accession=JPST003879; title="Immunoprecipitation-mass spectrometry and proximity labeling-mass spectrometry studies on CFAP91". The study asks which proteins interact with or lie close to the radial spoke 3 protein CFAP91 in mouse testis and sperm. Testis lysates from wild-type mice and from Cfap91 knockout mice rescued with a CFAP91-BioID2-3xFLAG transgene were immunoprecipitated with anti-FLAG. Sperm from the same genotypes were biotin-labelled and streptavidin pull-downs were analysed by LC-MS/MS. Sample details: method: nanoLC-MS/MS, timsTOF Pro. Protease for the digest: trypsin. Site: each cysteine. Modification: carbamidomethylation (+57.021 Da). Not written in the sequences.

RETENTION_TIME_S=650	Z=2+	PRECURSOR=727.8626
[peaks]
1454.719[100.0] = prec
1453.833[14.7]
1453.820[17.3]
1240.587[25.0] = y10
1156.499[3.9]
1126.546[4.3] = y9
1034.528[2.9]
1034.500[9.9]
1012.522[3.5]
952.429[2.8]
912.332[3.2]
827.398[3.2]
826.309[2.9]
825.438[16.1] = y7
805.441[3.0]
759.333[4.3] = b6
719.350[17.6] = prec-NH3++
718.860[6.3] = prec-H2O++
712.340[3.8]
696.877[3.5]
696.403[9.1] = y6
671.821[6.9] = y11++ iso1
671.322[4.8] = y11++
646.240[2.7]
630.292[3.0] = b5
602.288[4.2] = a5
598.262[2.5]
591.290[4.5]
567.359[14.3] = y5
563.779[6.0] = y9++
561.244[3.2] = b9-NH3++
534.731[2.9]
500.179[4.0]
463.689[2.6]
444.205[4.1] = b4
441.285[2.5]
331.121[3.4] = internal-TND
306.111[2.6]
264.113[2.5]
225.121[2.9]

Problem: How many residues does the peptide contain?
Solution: 12 amino acid residues.

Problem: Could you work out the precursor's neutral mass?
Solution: 1453.711 Da, which is the difference m/z − 1.00728 multiplied by 2.

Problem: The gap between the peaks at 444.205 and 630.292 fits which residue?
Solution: The distance between the peaks is 186.087, which fits the residue mass of tryptophan (W), 186.079.

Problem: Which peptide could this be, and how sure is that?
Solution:
1. LTNDWEEHLAVK	0.99

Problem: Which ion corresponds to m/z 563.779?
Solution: The ion at m/z 563.779 is y9++, corresponding to the last 9 residues (DWEEHLAVK), charge 2+.